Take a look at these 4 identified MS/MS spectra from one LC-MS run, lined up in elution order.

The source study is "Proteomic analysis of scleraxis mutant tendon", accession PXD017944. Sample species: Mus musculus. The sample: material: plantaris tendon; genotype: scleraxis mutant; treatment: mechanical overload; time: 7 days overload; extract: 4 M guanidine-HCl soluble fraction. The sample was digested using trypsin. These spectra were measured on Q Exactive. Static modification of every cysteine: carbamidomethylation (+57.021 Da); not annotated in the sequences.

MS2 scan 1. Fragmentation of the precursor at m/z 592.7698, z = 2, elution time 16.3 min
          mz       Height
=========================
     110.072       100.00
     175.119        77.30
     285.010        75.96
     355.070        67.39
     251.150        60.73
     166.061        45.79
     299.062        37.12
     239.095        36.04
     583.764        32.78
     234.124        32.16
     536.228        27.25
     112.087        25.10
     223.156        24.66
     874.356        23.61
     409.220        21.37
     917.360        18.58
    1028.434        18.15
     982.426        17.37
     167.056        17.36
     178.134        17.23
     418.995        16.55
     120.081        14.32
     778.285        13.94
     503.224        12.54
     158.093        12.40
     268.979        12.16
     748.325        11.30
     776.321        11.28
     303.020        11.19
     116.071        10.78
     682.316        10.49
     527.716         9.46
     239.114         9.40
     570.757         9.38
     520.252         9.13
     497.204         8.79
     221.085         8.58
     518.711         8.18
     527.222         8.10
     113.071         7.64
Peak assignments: 110.07 imm(H), 112.09 imm(R-NH3), 120.08 imm(F), 158.09 y1-NH3, 175.12 y1, 223.16 a2, 239.11 internal-HT, 251.15 b2, 409.22 y3, 503.22 b4, 520.25 y4-H2O, 527.22 y9-H2O 2+, 527.72 y9-NH3 2+, 536.23 y9 2+, 583.76 parent-H2O 2+, 682.32 y6, 748.33 a7, 776.32 b7, 917.36 y8-NH3
Best match: LHTESGEFSR and a sodium ion in place of a proton (+21.982 Da), position not fixed by the fragments (high)
Taxon: Mus musculus | Neutral mass: 1183.525 Da

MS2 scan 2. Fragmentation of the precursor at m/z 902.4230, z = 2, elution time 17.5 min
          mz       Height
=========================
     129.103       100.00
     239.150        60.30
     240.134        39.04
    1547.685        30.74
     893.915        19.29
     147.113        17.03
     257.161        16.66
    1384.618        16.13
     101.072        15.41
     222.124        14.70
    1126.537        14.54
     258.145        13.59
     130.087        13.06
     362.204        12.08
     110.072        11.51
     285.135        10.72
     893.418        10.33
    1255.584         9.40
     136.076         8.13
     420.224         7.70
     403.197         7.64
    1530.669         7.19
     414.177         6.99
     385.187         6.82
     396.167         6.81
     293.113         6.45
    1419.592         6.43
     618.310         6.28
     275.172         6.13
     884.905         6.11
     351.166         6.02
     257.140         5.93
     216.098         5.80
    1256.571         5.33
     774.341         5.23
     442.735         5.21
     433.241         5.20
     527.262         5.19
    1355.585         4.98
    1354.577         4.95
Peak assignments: 101.07 a1, 129.10 y1-H2O, 130.09 y1-NH3, 136.08 imm(Y), 147.11 y1, 216.10 internal-SQ, 239.15 b2-H2O, 240.13 b2-NH3, 257.16 b2, 258.15 y2-NH3, 275.17 y2, 293.11 internal-YE, 362.20 y3, 403.20 b3-NH3, 420.22 b3, 433.24 y4, 774.34 y13 2+, 893.42 parent-H2O 2+, 893.92 parent-NH3 2+, 1126.54 y10, 1255.58 y11, 1354.58 b11-NH3, 1355.59 b11-NH3 isotope, 1384.62 y12, 1530.67 y13-NH3, 1547.69 y13
Best match: QKYEETQAELEASQK, carrying a sodium ion in place of a proton (+21.982 Da) at an undetermined site (high)
Taxon: Mus musculus | Neutral mass: 1802.831 Da

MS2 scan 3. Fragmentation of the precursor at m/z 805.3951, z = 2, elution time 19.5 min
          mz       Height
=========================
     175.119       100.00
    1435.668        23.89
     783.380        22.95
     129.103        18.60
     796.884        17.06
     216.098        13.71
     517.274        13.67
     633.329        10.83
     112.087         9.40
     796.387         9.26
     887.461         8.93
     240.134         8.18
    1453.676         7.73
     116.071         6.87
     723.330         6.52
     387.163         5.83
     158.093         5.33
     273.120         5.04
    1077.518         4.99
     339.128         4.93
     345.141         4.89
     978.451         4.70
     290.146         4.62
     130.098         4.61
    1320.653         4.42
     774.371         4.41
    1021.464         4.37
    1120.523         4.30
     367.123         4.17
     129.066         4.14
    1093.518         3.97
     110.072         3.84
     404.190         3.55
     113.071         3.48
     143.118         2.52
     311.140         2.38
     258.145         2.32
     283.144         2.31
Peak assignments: 112.09 imm(R-NH3), 158.09 y1-NH3, 175.12 y1, 216.10 b2, 240.13 internal-EK-H2O, 258.15 internal-EK, 273.12 y2-NH3, 290.15 y2, 345.14 b3, 387.16 y3-NH3, 404.19 y3, 517.27 y4, 633.33 y10 2+, 723.33 b6, 774.37 y6, 796.39 parent-H2O 2+, 796.88 parent-NH3 2+, 887.46 y7, 1021.46 y8-NH3, 1093.52 b9, 1120.52 y9-NH3, 1320.65 b11, 1435.67 b12
Best match: TNEKVELQELNDR, carrying a sodium ion in place of a proton (+21.982 Da) at an undetermined site (high)
Neutral mass: 1608.776 Da

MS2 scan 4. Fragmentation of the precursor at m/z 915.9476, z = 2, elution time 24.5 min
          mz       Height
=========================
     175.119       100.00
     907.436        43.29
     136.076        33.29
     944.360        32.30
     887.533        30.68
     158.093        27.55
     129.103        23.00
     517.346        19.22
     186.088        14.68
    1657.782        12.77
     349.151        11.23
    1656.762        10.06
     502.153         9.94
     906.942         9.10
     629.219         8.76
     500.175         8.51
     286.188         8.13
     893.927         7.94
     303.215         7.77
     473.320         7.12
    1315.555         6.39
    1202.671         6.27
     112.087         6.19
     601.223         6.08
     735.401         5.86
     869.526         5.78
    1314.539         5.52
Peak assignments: 112.09 imm(R-NH3), 136.08 imm(Y), 158.09 a2, 175.12 y1, 186.09 b2, 286.19 y2-NH3, 303.22 y2, 349.15 b3, 500.18 b4, 517.35 y4, 601.22 a5, 629.22 b5, 869.53 y7-H2O, 887.53 y7, 906.94 parent-H2O 2+, 907.44 parent-NH3 2+, 944.36 b8, 1202.67 y10, 1314.54 b11, 1656.76 b14
Best match: NAYEESLDQLETLKR with a sodium ion in place of a proton (+21.982 Da); the site is not settled (high)
Neutral mass: 1829.881 Da